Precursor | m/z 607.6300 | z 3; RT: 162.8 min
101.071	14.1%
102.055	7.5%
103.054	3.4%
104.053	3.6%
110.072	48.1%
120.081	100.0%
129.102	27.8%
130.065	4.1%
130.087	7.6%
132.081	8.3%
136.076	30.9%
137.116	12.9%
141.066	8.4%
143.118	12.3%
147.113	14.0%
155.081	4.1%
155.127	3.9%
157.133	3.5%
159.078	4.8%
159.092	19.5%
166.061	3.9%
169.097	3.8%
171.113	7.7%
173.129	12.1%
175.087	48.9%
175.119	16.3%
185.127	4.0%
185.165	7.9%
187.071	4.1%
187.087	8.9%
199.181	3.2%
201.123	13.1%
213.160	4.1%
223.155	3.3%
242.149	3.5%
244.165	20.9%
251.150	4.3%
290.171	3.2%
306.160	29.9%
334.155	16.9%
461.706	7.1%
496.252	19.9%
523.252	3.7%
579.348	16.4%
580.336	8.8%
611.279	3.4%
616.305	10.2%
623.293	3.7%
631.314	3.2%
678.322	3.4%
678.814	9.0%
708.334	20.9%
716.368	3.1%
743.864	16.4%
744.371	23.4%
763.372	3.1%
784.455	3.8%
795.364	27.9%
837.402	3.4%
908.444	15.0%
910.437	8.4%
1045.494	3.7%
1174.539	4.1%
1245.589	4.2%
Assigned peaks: 175.119 = y1 +R, 496.252 = y4 +ASY, 611.279 = y5 +D, 708.334 = y6 +P, 795.364 = y7 +S, 908.444 = y8 +L, 1045.494 = y9 +H, 523.252 = y9++, 1174.539 = y10 +E, 1245.589 = y11 +A, 623.293 = y11++, 743.864 = y13++ +LQ, 334.155 = b2 +FW, 678.322 = y12-H2O++, 678.814 = y12-NH3++, 306.160 = a2, 910.437 = p++, 141.066 = int(AS-H2O), 159.078 = int(AS), 173.129 = int(LS-CO), 187.071 = int(DA), 201.123 = int(LS), 223.155 = int(HL-CO), 242.149 = int(LQ), 251.150 = int(HL), 101.071 = imm. Q, 102.055 = imm. E, 110.072 = imm. H, 120.081 = imm. F, 136.076 = imm. Y, 159.092 = imm. W, 744.371 = y13++ 13C
Best hit: FWLQAEHLSPDASYR via the M+1 peak (confidence 85%) or FWLQ[Deamidated]AEHLSPDASYR (confidence 5%)
The 1 Da shift has two readings: isotope or deamidation.
Formula: C84H118N22O24
Protein: Myomesin-2 (MYOM2, P54296)
Residues: 1034-1048
Protein's organism: Homo sapiens
Measured neutral mass: 1819.868 Da (M+1 peak)
Residues the ladder does not order: F1-W2, L3-Q4, A12-Y14

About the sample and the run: Biological source: Homo sapiens. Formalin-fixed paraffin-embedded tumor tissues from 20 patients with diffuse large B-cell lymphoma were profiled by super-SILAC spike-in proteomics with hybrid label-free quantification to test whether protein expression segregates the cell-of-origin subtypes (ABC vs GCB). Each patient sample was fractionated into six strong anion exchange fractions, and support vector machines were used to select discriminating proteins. Conditions of this sample: material: formalin-fixed paraffin-embedded tumor tissue; clinical group: diffuse large B-cell lymphoma; mixed: patient tumor and super-SILAC cell line standard; extract: tryptic peptides, strong anion exchange fractionation. Proteins were cut into peptides with trypsin. For these spectra the fragmentation method was HCD.